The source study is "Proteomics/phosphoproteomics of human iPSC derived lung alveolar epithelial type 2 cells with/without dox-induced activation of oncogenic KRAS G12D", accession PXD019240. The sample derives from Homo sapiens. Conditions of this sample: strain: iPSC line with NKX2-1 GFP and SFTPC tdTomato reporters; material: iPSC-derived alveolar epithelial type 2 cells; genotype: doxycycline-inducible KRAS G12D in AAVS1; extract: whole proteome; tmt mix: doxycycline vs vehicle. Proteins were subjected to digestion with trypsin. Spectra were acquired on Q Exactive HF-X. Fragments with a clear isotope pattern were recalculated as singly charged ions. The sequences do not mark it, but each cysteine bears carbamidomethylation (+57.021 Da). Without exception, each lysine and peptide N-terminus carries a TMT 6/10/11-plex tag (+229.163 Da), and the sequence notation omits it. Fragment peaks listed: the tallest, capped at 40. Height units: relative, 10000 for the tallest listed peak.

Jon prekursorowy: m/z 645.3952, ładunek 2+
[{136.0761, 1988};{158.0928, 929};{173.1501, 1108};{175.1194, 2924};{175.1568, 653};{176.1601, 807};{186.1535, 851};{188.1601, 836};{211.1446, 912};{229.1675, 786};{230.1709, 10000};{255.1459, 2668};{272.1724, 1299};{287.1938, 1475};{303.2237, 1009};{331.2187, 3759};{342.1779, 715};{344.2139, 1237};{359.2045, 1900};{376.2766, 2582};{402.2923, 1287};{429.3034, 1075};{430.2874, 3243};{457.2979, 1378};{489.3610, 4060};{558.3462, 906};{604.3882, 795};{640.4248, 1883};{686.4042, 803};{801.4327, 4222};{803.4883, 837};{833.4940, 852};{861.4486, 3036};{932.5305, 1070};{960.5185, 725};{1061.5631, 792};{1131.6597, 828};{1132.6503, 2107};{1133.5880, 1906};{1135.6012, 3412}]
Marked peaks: 230.17 (whole tag); 801.43 (b6); 489.36 (y2); 376.28 (y1); 287.19 (b1); 457.30 (b3); 344.21 (b2); 429.30 (a3); 558.35 (b4); 833.49 (y5); 686.40 (b5); 604.39 (y3)
Candidate: GGLTQDLK
How sure: 99%
Competing matches: none
Elemental formula: C51[13C]8H102N12[15N]2O17
Precursor mass error: +0.2 ppm
Intensity explained: 40%
Bond coverage: 7 of 7
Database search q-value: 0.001
Measured neutral mass: 1288.776 Da
Residues whose order the peaks leave open: none